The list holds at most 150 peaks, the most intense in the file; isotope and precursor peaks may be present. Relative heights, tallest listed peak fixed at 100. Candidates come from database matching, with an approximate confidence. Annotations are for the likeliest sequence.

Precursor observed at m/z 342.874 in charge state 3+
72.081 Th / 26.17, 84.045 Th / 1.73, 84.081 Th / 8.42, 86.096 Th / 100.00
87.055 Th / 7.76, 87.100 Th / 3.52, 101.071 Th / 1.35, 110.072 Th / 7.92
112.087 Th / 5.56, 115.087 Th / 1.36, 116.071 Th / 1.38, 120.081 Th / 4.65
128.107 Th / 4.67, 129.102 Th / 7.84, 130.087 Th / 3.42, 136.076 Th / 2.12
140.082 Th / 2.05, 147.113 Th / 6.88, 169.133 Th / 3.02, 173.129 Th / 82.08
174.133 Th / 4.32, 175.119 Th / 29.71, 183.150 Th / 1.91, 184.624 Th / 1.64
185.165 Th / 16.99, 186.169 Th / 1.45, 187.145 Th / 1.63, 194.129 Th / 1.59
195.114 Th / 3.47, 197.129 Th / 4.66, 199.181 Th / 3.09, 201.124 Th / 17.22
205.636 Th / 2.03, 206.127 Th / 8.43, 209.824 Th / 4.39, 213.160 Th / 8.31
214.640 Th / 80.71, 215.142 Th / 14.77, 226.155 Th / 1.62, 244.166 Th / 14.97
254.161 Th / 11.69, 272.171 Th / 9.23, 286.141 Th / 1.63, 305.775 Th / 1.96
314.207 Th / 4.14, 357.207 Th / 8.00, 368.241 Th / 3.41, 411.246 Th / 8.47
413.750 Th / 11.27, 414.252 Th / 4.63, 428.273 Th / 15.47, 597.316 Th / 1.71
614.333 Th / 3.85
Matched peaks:
* 175.119 = y1
* 428.273 = y3
* 214.640 = y3 2+
* 614.333 = y5
* 357.207 = y6 2+
* 413.750 = y7 2+
* 201.124 = b2
* 314.207 = b3
* 411.246 = y3-NH3
* 206.127 = y3-NH3 2+
* 597.316 = y5-NH3
* 173.129 = a2
* 185.165 = internal-IV-CO
* 213.160 = internal-IV
* 254.161 = internal-PR
* 286.141 = internal-VAD
* 72.081 = immonium V
* 86.096 = immonium L/I
* 112.087 = immonium R-NH3
* 87.100 = immonium L/I iso1
* 174.133 = a2 iso1
* 186.169 = internal-IV-CO iso1
* 215.142 = y3 2+ iso1
* 414.252 = y7 2+ iso1
Matches:
1. SLIVADPRR, 99%
Modifications: none
Chemical formula: C44H79N15O13
Intensity explained: 80%
Bonds covered: 5 of 8
Neutral mass: 1025.600 Da

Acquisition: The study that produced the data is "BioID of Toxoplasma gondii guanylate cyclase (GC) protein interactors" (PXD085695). Species of origin: Toxoplasma gondii RH. Recorded for this sample: strain: RH; material: tachyzoites (purified from human foreskin fibroblasts); treatment: biotin 160 µM; time: 18 h; medium: D10 medium on human foreskin fibroblasts; extract: streptavidin pull-down of biotinylated proteins, on-bead trypsin digest. Protease used: trypsin. Measured on Q Exactive.